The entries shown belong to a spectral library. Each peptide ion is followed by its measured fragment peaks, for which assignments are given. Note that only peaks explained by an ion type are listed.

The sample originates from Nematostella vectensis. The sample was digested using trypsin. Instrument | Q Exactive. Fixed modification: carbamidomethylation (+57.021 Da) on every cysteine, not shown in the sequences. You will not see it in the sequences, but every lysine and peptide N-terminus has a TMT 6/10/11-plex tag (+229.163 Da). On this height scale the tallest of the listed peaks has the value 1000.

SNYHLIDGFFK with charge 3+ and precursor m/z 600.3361
110.071 (1000) immonium H
120.081 (70) immonium F
136.075 (58) immonium Y
199.180 (37) int LI-CO
223.155 (11) int HL-CO
227.175 (11) int LI
230.170 (146) intact tag
251.150 (14) int HL
286.139 (14) int IDG
317.201 (15) b1
320.124 (14) int DGF
376.275 (145) y1
431.244 (119) b2
523.343 (148) y2
566.312 (152) a3
594.307 (592) b3
670.411 (40) y3
703.371 (380) a4
727.432 (172) y4
731.366 (602) b4
816.455 (32) a5
824.445 (13) y5-H2O
842.459 (177) y5
844.450 (109) b5
937.531 (10) y6-H2O
955.543 (83) y6
1068.624 (16) y7
1072.560 (23) b7
1129.580 (17) b8
Reliability: very strong

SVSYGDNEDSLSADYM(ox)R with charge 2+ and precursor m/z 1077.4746
112.087 (76) immonium R-NH3
136.075 (145) immonium Y
157.108 (63) y1-H2O
175.118 (555) y1
230.169 (872) intact tag
258.155 (62) y2-CH4SO
289.206 (220) a1
305.126 (77) y2-NH3
317.201 (845) b1
388.274 (270) a2
416.269 (526) b2
421.218 (1000) y3-CH4SO
475.305 (76) a3
485.216 (215) y3
485.294 (65) b3-H2O
503.301 (553) b3
536.245 (75) y4-CH4SO
638.368 (166) a4
666.364 (219) b4
694.314 (76) y6-CH4SO
723.382 (93) b5
807.399 (55) y7-CH4SO
838.411 (541) b6
894.427 (497) y8-CH4SO
952.454 (90) b7
958.424 (66) y8
1045.475 (377) prec-CH4SO^2+
1081.501 (129) b8
1196.524 (367) b9
1252.538 (246) y11-CH4SO
1283.555 (100) b10
1396.632 (66) b11
1424.592 (75) y13-CH4SO
1587.650 (65) y14-CH4SO
1669.734 (128) b14
1674.690 (105) y15-CH4SO
Reliability: very strong

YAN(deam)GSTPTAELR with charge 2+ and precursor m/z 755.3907
102.055 (32) immonium E
112.087 (64) immonium R-NH3
136.075 (35) immonium Y
158.092 (149) y1-NH3
171.113 (60) int TP-CO
175.119 (740) y1
181.097 (122) int TP-H2O
199.107 (76) int TP
201.087 (34) int AE
230.170 (1000) intact tag
252.134 (60) int PTA-H2O
270.144 (51) int PTA
271.176 (134) y2-NH3
288.202 (819) y2
365.238 (225) a1
371.192 (32) int TPTA
393.232 (425) b1
399.186 (114) int PTAE
436.274 (77) a2
464.269 (178) b2
488.282 (37) y4
579.296 (646) b3
636.317 (72) b4
669.356 (58) y6-NH3
686.382 (115) y6
695.354 (33) a5
705.339 (40) b5-H2O
723.349 (123) b5
796.402 (69) a6
806.386 (107) b6-H2O
824.397 (296) b6
931.482 (567) y9
1022.501 (46) b8
1046.507 (88) y10
1093.534 (43) b9
1117.545 (136) y11
1222.576 (82) b10
Reliability: very strong

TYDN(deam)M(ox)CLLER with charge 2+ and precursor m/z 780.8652
102.055 (54) immonium E
112.087 (70) immonium R-NH3
133.043 (150) immonium C(cam)
136.075 (57) immonium Y
175.118 (949) y1
230.169 (1000) intact tag
303.221 (147) a1
304.161 (53) y2
331.216 (267) b1
400.217 (64) y3-NH3
466.287 (53) a2
494.280 (86) b2
530.328 (64) y4
609.306 (343) b3
690.353 (423) y5
696.338 (102) a4
724.333 (528) b4
771.857 (70) prec-H2O^2+
773.399 (527) y6-CH4SO
807.368 (112) b5-CH4SO
888.420 (323) y7-CH4SO
967.400 (241) b6-CH4SO
1031.398 (67) b6
1080.481 (230) b7-CH4SO
1166.510 (179) y9-CH4SO
1193.571 (120) b8-CH4SO
1322.607 (114) b9-CH4SO
Reliability: very strong

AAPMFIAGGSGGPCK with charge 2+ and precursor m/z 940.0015
104.053 (29) immonium M
120.081 (26) immonium F
169.097 (32) int AP
201.105 (49) int PM-CO
229.100 (143) int PM
230.170 (1000) intact tag
273.212 (294) a1
300.137 (35) int APM
301.206 (834) b1
344.249 (361) a2
372.243 (985) b2
376.168 (133) int PMF
376.275 (232) y1
447.205 (55) int APMF
469.295 (65) b3
489.252 (34) int PMFI
560.289 (27) int PMFIA
572.342 (67) a4
600.336 (229) b4
633.358 (218) y3
690.379 (138) y4
719.409 (141) a5
747.403 (479) b5
832.492 (40) a6
834.432 (106) y6
860.487 (182) b6
891.453 (120) y7
931.525 (119) b7
948.475 (323) y8
1019.512 (407) y9
1045.568 (35) b9
1132.596 (170) b10
1246.637 (33) b12
1507.753 (131) y13
Reliability: very strong

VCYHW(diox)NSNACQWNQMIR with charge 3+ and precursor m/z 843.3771
101.071 (68) immonium Q
110.071 (1000) immonium H
133.043 (76) immonium C(cam)
136.075 (153) immonium Y
158.092 (78) y1-NH3
175.118 (558) y1
202.081 (60) int NS
230.169 (639) intact tag
243.108 (69) int NQ
288.202 (106) y2
301.128 (58) int YH
301.242 (98) a1
329.238 (164) b1
419.242 (144) y3
489.267 (454) b2
547.300 (124) y4
624.335 (243) a3
652.330 (515) b3
661.343 (294) y5
761.394 (831) a4
789.388 (542) b4
847.420 (406) y6
958.450 (100) y7-NH3
975.479 (207) y7
979.461 (205) a5
1007.456 (478) b5
1093.504 (143) a6
1121.498 (401) b6
1135.508 (330) y8
1180.535 (102) a7
1190.523 (156) b7-H2O
1206.547 (241) y9
1208.532 (191) b7
1294.576 (80) a8
1304.561 (118) b8-H2O
1320.586 (143) y10
1322.571 (198) b8
1376.585 (74) b9-NH3
1393.607 (174) b9
1407.620 (117) y11
1521.662 (84) y12
1553.644 (70) b10
Reliability: strong